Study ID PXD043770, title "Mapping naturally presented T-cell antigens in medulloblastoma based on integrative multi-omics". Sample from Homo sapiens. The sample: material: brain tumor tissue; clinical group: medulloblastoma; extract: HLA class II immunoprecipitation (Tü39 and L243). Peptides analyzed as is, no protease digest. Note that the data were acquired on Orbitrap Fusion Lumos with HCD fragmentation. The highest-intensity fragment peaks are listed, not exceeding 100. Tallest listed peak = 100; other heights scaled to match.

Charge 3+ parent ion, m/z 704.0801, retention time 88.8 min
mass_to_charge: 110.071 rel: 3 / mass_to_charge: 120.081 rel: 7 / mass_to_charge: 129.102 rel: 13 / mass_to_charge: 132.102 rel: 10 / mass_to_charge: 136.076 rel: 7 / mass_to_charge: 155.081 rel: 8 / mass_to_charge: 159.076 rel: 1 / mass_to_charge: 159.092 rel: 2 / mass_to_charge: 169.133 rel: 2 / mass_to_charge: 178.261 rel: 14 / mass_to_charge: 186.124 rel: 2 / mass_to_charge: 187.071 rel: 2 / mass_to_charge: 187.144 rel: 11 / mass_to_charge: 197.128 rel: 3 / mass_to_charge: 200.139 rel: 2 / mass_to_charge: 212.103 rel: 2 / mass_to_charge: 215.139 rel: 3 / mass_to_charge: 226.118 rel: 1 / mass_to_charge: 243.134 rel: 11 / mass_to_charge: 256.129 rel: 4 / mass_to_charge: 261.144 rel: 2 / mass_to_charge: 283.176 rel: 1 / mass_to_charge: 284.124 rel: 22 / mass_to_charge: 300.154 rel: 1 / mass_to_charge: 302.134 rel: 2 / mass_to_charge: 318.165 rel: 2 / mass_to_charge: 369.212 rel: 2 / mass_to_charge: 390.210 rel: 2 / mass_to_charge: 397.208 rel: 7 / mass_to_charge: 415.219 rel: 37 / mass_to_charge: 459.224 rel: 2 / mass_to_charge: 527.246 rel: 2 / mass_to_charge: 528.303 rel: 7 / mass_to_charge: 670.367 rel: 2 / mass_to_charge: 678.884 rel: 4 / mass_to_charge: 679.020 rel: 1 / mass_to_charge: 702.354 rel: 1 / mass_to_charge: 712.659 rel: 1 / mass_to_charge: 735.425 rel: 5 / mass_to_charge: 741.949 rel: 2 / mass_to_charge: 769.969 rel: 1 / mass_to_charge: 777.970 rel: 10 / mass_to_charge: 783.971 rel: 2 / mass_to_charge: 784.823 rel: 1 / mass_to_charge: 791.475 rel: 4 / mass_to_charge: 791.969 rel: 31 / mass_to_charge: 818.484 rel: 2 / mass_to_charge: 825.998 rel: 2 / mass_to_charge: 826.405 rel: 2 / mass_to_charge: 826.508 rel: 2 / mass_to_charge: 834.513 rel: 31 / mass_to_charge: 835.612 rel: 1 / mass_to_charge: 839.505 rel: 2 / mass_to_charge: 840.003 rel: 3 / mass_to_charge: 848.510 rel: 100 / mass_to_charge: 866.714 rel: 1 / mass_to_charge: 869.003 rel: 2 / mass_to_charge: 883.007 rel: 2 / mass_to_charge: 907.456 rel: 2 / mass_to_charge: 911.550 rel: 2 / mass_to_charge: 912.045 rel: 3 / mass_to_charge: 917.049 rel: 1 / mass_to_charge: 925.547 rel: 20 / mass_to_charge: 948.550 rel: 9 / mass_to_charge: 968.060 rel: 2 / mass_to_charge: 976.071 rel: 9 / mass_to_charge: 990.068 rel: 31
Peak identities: 132.10 (y1) | 261.14 (y2) | 318.17 (y3) | 415.22 (y4) | 528.30 (y5) | 948.55 (y17^2) | 215.14 (b2) | 678.88 (b12^2) | 735.43 (b13^2) | 791.97 (b14^2) | 848.51 (b15^2) | 925.55 (b17^2) | 990.07 (b18^2) | 243.13 (y2-H2O) | 300.15 (y3-H2O) | 397.21 (y4-H2O) | 197.13 (b2-H2O) | 670.37 (b12-NH3^2) | 839.51 (b15-H2O^2) | 840.00 (b15-NH3^2) | 187.14 (a2) | 155.08 (PG internal) | 159.08 (GE-CO internal) | 187.07 (GE internal) | 284.12 (PGE internal)
Proposed sequence: TITSREIQTAVRLLLPGEL (strong)
Formula: C93H164N26O29
Calculated monoisotopic mass: 2109.2158 Da
Explained intensity: 68%
Backbone bonds with an ion: 8 of 18
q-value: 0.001
Stretches of unproven order: T1-I2, T3-R12